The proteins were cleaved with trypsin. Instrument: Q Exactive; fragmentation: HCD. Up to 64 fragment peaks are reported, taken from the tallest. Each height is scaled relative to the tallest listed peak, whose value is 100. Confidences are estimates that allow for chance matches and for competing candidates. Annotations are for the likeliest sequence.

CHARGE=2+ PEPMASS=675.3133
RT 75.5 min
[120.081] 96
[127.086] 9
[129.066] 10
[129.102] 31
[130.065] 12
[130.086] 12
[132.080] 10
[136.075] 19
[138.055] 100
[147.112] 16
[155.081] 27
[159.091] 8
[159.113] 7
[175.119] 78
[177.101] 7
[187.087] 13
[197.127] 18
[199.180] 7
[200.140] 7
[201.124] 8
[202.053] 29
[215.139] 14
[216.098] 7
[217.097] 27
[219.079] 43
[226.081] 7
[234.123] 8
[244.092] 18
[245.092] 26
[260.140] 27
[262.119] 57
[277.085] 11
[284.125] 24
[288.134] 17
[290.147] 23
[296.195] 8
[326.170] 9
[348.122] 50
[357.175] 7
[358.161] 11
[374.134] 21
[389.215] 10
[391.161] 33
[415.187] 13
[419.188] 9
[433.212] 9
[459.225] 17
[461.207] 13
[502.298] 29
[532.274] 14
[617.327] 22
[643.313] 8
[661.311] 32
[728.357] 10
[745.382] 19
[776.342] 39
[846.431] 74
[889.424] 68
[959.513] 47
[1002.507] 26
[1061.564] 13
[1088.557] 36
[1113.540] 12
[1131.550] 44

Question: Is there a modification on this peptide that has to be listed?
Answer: Yes, it carries oxidation on M2.

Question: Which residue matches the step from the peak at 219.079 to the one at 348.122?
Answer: Delta = 129.043; match: glutamate (E) (residue mass 129.043).

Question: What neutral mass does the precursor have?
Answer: 1348.612 Da, where the mass equals 2 times (m/z − 1.00728).

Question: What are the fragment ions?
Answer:
* 175.119 = y1
* 290.147 = y2
* 419.188 = y3
* 532.274 = y4
* 661.311 = y5
* 776.342 = y6
* 889.424 = y7
* 1002.507 = y8
* 1131.550 = y9
* 219.079 = b2
* 348.122 = b3
* 461.207 = b4
* 1113.540 = y9-H2O
* 155.081 = b2-CH4SO
* 284.125 = b3-CH4SO
* 433.212 = a4
* 643.313 = precursor-CH4SO^2+
* 358.161 = int(IDE)

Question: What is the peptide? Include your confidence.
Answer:
1. AM[Oxidation]EIIDEIEDR (99%)

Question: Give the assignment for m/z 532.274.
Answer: The ion y4 accounts for m/z 532.274: the last 4 residues (IEDR), charge 1+.